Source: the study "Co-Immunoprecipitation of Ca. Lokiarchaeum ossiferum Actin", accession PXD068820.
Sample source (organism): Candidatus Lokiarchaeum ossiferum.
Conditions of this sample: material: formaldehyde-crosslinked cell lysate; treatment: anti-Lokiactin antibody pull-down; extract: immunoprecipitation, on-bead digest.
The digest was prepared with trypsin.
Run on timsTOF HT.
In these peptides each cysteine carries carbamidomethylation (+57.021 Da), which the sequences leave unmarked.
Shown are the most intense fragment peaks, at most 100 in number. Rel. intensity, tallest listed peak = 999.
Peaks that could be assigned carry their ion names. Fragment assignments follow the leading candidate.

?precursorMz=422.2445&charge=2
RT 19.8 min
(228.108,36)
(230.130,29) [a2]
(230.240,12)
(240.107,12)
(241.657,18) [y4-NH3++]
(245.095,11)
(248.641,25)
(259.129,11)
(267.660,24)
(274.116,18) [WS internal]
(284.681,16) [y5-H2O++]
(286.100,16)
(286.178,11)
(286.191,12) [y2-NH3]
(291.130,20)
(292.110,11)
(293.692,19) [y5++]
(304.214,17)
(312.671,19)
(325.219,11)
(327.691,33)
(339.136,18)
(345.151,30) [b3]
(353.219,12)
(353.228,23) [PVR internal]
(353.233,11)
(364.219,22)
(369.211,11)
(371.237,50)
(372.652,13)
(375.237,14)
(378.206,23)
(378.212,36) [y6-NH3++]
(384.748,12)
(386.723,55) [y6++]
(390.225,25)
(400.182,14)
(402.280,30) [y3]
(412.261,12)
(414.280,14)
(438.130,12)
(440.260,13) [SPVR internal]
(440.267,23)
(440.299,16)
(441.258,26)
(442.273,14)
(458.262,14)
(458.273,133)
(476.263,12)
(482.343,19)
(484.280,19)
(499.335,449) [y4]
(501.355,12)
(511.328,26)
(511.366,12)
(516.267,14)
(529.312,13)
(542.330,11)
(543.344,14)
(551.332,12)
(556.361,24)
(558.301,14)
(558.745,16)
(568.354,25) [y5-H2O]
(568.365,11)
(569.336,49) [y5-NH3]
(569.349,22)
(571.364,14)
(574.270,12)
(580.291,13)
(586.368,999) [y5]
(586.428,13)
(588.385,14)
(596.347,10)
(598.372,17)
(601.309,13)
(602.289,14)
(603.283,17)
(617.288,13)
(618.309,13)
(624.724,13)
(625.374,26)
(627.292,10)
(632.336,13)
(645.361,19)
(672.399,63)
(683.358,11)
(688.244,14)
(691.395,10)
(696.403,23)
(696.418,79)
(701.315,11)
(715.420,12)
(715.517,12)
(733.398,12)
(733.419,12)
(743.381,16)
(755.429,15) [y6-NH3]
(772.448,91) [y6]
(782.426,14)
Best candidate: AWSPVRK 0.85 or none of these 0.15
Precursor mass error: -2.2 ppm; Cleavages seen: 4 of 6; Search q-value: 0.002; Source protein: Archaeal histone A (NEF87_000915, A0ABY6HML1); Location: 9-15; Precursor neutral mass: 842.474 Da; Termini: one end was not made by the enzyme; Order not shown by the fragments: V5-K7